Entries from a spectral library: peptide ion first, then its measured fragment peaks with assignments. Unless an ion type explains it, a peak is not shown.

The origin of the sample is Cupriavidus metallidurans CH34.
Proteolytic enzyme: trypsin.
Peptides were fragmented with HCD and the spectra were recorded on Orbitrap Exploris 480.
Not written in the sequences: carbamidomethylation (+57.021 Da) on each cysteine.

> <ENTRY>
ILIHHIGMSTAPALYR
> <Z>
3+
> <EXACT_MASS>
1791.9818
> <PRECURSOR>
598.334
169.097 ... 23 [AP internal]
171.113 ... 18 [IG internal]
175.118 ... 25 [y1]
199.180 ... 44 [a2]
223.156 ... 17 [IH-CO internal]
227.175 ... 26 [b2]
251.150 ... 20 [IH internal]
275.126 ... 13 [HH internal]
282.182 ... 13 [PAL internal]
310.182 ... 19 [y5^2]
388.211 ... 17 [IHH internal]
392.744 ... 18 [b7^2]
522.305 ... 24 [y4]
614.379 ... 16 [b5]
619.357 ... 100 [y5]
658.844 ... 11 [y12^2]
690.395 ... 22 [y6]
784.486 ... 11 [b7]
791.441 ... 14 [y7]
878.475 ... 18 [y8]
1066.537 ... 23 [y10]
1179.628 ... 16 [y11]
Est. probability: 0.99

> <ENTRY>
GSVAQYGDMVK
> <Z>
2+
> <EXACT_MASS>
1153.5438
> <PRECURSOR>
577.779
129.102 ... 100 [y1-H2O]
130.086 ... 35 [y1-NH3]
136.075 ... 59 [immonium Y]
145.061 ... 13 [b2]
147.113 ... 48 [y1]
226.118 ... 83 [b3-H2O]
244.130 ... 23 [b3]
246.181 ... 12 [y2]
336.120 ... 13 [YGD internal]
377.220 ... 21 [y3]
549.267 ... 21 [y5]
712.333 ... 49 [y6]
823.368 ... 27 [y7-NH3]
840.393 ... 18 [y7]
911.423 ... 44 [y8]
Est. probability: 0.99

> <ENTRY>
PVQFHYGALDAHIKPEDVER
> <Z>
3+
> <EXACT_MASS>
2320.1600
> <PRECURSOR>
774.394
169.133 ... 41 [a2]
175.119 ... 30 [y1]
197.129 ... 22 [b2]
209.103 ... 15 [AH internal]
251.151 ... 7 [HI internal]
285.135 ... 11 [FH internal]
325.187 ... 39 [b3]
403.232 ... 21 [y3]
413.197 ... 8 [QFH internal]
472.255 ... 10 [b4]
518.257 ... 9 [y4]
561.800 ... 12 [y9^2]
564.781 ... 6 [b10^2]
597.319 ... 16 [y10^2]
609.314 ... 11 [b5]
654.825 ... 12 [y11^2]
668.823 ... 14 [b12^2]
727.329 ... 7 [y6-NH3]
744.351 ... 100 [y6]
772.377 ... 10 [b6]
856.937 ... 22 [y15^2]
872.445 ... 66 [y7]
925.466 ... 27 [y16^2]
985.530 ... 39 [y8]
998.988 ... 7 [y17^2]
999.498 ... 10 [y17^2+i]
1122.579 ... 9 [y9]
1128.547 ... 16 [b10]
1193.631 ... 9 [y10]
1199.585 ... 29 [b11]
1308.656 ... 7 [y11]
1549.807 ... 6 [y14]
Est. probability: 0.99

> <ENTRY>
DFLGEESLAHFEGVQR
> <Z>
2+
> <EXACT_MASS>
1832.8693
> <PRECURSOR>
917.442
171.113 ... 7 [LG internal]
175.119 ... 32 [y1]
187.071 ... 14 [GE internal]
235.107 ... 100 [a2]
263.102 ... 93 [b2]
286.150 ... 8 [y2-NH3]
300.155 ... 12 [LGE internal]
303.177 ... 13 [y2]
316.113 ... 11 [GEE internal]
376.187 ... 19 [b3]
429.199 ... 9 [LGEE internal]
433.208 ... 18 [b4]
459.268 ... 51 [y4]
562.246 ... 11 [b5]
572.298 ... 12 [y10^2]
588.312 ... 32 [y5]
636.821 ... 8 [y11^2]
701.347 ... 7 [y12^2]
729.852 ... 21 [y13^2]
735.378 ... 68 [y6]
778.328 ... 7 [b7]
786.397 ... 23 [y14^2]
855.404 ... 8 [y7-NH3]
872.437 ... 97 [y7]
943.473 ... 91 [y8]
1056.557 ... 34 [y9]
1099.505 ... 6 [b10]
1143.592 ... 50 [y10]
1272.632 ... 46 [y11]
1401.672 ... 16 [y12]
1440.684 ... 7 [y13-H2O]
1441.676 ... 10 [y13-NH3]
1458.698 ... 74 [y13]
1571.782 ... 10 [y14]
1572.789 ... 11 [y14+i]
Est. probability: 0.99

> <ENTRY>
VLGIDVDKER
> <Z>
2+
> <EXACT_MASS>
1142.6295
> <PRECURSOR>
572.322
185.165 ... 72 [a2]
213.160 ... 24 [b2]
270.180 ... 22 [b3]
432.257 ... 23 [y3]
646.347 ... 23 [y5]
761.378 ... 49 [y6]
931.482 ... 100 [y8]
Est. probability: 0.99